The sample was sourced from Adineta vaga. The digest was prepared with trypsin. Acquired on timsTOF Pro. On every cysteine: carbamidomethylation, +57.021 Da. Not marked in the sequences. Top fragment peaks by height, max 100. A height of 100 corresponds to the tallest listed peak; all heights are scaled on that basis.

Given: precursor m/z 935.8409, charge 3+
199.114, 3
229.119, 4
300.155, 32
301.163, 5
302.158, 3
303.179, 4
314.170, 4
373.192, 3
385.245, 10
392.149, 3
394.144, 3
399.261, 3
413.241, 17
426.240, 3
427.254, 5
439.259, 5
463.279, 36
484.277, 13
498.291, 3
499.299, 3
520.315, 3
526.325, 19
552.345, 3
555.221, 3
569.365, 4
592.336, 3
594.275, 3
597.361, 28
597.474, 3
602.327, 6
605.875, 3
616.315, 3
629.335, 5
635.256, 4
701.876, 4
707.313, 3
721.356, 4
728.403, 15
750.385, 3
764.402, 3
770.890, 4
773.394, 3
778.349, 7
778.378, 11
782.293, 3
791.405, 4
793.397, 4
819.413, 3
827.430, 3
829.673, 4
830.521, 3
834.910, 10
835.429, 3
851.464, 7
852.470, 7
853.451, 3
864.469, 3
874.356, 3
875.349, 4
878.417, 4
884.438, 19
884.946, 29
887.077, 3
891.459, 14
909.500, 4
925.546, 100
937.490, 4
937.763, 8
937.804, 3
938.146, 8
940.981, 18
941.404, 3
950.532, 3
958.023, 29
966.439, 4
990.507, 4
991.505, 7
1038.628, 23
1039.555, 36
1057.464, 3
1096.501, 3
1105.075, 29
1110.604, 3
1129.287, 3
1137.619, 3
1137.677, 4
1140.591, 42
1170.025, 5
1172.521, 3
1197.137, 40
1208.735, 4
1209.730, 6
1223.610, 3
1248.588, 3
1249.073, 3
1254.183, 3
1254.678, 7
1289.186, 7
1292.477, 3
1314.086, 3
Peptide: VEAIIAMYPEGHQSAAVIPLLDLAQR (0.99)
Modifications: none
Monoisotopic mass: 2804.4895 Da
Matched intensity: 67%
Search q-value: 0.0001
Measured neutral mass: 2804.501 Da
Peak identities: {"303.179": "y2", "602.327": "y5", "925.546": "y8", "463.279": "y8^2", "1038.628": "y9", "1208.735": "y11", "909.500": "y17^2", "958.023": "y18^2", "1039.555": "y19^2", "1105.075": "y20^2", "1140.591": "y21^2", "1197.137": "y22^2", "1289.186": "y24^2", "229.119": "b2", "300.155": "b3", "413.241": "b4", "526.325": "b5", "597.361": "b6", "728.403": "b7", "891.459": "b8", "834.910": "b16^2", "884.438": "b17^2", "940.981": "b18^2", "385.245": "a4", "569.365": "a6", "314.170": "internal-EAI", "427.254": "internal-EAII", "884.946": "b17^2 13C"}